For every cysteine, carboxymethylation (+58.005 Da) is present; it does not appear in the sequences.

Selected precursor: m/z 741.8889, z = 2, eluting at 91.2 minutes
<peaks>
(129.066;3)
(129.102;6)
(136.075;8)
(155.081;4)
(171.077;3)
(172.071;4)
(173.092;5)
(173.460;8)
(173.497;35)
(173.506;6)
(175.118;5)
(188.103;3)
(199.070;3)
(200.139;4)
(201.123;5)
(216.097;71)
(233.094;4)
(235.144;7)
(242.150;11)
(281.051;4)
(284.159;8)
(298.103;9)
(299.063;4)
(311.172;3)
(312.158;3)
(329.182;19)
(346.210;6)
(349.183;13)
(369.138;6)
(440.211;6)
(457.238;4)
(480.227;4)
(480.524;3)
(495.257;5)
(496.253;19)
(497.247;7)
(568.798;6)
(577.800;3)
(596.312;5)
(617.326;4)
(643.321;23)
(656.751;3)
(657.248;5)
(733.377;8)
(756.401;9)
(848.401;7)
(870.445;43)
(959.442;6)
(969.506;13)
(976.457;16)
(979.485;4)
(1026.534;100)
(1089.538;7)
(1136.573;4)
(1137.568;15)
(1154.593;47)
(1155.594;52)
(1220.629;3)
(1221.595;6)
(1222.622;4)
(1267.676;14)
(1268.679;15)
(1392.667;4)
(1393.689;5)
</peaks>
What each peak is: 175.118 [y1], 188.103 [a2], 199.070 [b2-NH3], 216.097 [b2], 242.150 [internal-IQ], 311.172 [b3-H2O], 312.158 [b3-NH3], 329.182 [b3], 349.183 [y3], 440.211 [b4-NH3], 457.238 [b4], 495.257 [internal-LFFS], 496.253 [y4], 568.798 [y10-H2O++], 577.800 [y10++], 643.321 [y5], 733.377 [precursor-NH3++], 756.401 [y6], 870.445 [y7], 969.506 [y8], 1026.534 [y9], 1136.573 [y10-H2O], 1137.568 [y10-NH3], 1154.593 [y10], 1155.594 [y10 13C], 1267.676 [y11], 1268.679 [y11 13C]
Candidate: TNIQGVNLFFSSR (near certain)
Theoretical neutral mass: 1481.7627 Da
Explained intensity: 69%
Backbone bonds with an ion: 10 of 12
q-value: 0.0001
Observed mass: 1481.763 Da
Order not shown by the fragments: T1-N2

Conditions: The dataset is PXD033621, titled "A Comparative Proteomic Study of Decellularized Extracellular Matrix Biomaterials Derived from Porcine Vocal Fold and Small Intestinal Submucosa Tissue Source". Derived from Sus scrofa. Vocal fold dECM made by NaCl lysis, nuclease and isopropanol washes, then cryomilling. Lysates run as a single stacking gel band, reduced with DTT, alkylated with iodoacetic acid, trypsin digested. Nano-LC C18 3 h gradient, Orbitrap Fusion, HCD top speed. The proteins were cleaved with trypsin. The mass spectrometer used for acquisition was Orbitrap Fusion.